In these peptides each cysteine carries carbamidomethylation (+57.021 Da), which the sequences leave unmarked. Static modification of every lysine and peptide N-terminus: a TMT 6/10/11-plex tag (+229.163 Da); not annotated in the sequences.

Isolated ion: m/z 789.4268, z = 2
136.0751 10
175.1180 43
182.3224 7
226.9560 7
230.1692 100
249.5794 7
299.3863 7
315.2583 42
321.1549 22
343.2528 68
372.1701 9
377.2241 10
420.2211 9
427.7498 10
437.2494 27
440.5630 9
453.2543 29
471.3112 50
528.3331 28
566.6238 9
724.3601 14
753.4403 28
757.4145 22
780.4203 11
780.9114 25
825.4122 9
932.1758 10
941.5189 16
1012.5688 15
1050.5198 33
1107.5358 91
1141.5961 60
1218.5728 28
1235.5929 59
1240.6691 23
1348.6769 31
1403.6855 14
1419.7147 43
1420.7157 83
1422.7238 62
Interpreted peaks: 175.12 (y1), 437.25 (y3), 724.36 (y6), 825.41 (y7), 1050.52 (y9), 1107.54 (y10), 1235.59 (y11), 343.25 (b1), 471.31 (b2), 528.33 (b3), 753.44 (b5), 941.52 (b7), 1012.57 (b8), 1141.60 (b9), 1240.67 (b10), 321.15 (y2-NH3), 420.22 (y3-NH3), 1218.57 (y11-NH3), 315.26 (a1), 780.42 (precursor-H2O++), 780.91 (precursor-NH3++), 136.08 (imm Y), 230.17 (whole tag)
Matches:
* LQGPQTSAEVYR | 99%
Modified residues: only the fixed ones | Formula: C66[13C]4H113N18[15N]O22 | Calculated monoisotopic mass: 1576.8412 Da | Error: -1.4 ppm | Species: Felis catus | Order not fixed by the main ion series: P4-Q5

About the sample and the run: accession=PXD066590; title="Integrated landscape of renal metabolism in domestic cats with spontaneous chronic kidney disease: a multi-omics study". The sample originates from Felis catus. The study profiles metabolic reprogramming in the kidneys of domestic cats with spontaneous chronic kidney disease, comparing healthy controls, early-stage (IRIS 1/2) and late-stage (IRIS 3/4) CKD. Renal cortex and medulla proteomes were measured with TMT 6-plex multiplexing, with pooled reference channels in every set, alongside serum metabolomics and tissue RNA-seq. Sample details: material: kidney cortex. The protease used was trypsin. Note that the instrument was Orbitrap Fusion Lumos.